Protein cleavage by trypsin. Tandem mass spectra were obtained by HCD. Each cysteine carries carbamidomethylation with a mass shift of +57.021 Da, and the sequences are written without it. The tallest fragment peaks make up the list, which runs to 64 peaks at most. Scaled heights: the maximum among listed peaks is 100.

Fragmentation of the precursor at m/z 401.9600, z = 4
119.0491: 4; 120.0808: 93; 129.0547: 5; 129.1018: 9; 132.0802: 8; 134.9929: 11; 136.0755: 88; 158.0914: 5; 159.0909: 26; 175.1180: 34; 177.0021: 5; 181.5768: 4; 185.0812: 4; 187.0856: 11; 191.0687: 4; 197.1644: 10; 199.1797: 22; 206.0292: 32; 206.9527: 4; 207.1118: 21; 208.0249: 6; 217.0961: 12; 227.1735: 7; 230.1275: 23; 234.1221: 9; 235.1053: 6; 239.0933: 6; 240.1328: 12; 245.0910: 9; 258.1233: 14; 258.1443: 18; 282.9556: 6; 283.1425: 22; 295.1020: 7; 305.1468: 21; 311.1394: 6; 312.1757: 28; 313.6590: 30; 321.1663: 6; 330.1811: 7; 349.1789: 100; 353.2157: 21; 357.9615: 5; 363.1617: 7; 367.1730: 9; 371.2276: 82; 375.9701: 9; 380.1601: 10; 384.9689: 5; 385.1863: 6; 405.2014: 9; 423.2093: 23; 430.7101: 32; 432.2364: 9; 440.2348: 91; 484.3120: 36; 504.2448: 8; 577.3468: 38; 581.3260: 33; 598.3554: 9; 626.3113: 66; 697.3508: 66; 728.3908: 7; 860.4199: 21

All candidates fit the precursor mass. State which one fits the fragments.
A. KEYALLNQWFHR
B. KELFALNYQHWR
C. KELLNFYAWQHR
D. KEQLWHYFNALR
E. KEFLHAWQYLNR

C, peptide KELLNFYAWQHR. b and y ions matched to peaks: 4 for A, 5 for B, 14 for C, 2 for D and 3 for E.

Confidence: 90%
Peak labels:
F immonium	120.0808
Y immonium	136.0755
y1-NH3+	158.0914
W immonium	159.0909
y1+	175.1180
int. LL-CO	199.1797
int. YA-CO	207.1118
int. LL	227.1735
int. AW-CO	230.1275
int. YA	235.1053
b2-H2O+	240.1328
int. AW	258.1233
b2+	258.1443
int. FY-CO	283.1425
y4-NH3++	305.1468
int. FY	311.1394
y2+	312.1757
y4++	313.6590
y5++	349.1789
b3-H2O+	353.2157
b3+	371.2276
y3-NH3+	423.2093
y6++	430.7101
y3+	440.2348
b4+	484.3120
y7++	504.2448
b5-NH3+	581.3260
b5+	598.3554
y4+	626.3113
y5+	697.3508
b6-NH3+	728.3908
y6+	860.4199